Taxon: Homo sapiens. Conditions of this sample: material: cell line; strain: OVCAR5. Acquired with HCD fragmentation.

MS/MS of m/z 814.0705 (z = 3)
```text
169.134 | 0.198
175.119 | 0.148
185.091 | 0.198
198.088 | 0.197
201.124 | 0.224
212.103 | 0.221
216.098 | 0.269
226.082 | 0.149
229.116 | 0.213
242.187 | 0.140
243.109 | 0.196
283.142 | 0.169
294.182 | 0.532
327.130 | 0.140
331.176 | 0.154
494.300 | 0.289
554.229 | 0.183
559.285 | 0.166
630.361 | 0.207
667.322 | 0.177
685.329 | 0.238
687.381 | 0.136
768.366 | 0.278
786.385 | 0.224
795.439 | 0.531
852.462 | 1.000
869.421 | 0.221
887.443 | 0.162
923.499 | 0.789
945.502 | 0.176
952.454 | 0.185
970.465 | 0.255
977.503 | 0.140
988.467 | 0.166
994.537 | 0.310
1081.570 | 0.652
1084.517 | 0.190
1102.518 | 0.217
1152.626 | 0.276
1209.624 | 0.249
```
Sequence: ETGFHLTTTNQGASAAGPGFSLKF selected as M+1 0.90
Formula: C109H163N29O35
Measured neutral mass: 2439.190 Da (M+1 peak)
Residues whose order the peaks leave open: E1-L6, P18-F20, S21-L22, K23-F24
Ion assignments:
```text
169.134 | 0.198 = ?
175.119 | 0.148 = ?
185.091 | 0.198 = ?
198.088 | 0.197 = int(TN-H2O)
201.124 | 0.224 = int(SL)
212.103 | 0.221 = int(GPG)
216.098 | 0.269 = int(TN)
226.082 | 0.149 = ?
229.116 | 0.213 = ?
242.187 | 0.140 = int(LK)
243.109 | 0.196 = int(NQ)
283.142 | 0.169 = int(AGPG)
294.182 | 0.532 = y2
327.130 | 0.140 = ?
331.176 | 0.154 = ?
494.300 | 0.289 = y4
554.229 | 0.183 = b5-H2O
559.285 | 0.166 = ?
630.361 | 0.207 = int(PGFSLK)
667.322 | 0.177 = b6-H2O
685.329 | 0.238 = b6
687.381 | 0.136 = ?
768.366 | 0.278 = b7-H2O
786.385 | 0.224 = b7
795.439 | 0.531 = y7
852.462 | 1.000 = y8
869.421 | 0.221 = b8-H2O
887.443 | 0.162 = b8
923.499 | 0.789 = y9
945.502 | 0.176 = ?
952.454 | 0.185 = ?
970.465 | 0.255 = b9-H2O
977.503 | 0.140 = y10-NH3
988.467 | 0.166 = b9
994.537 | 0.310 = y10
1081.570 | 0.652 = y11
1084.517 | 0.190 = b10-H2O
1102.518 | 0.217 = b10
1152.626 | 0.276 = y12
1209.624 | 0.249 = y13
```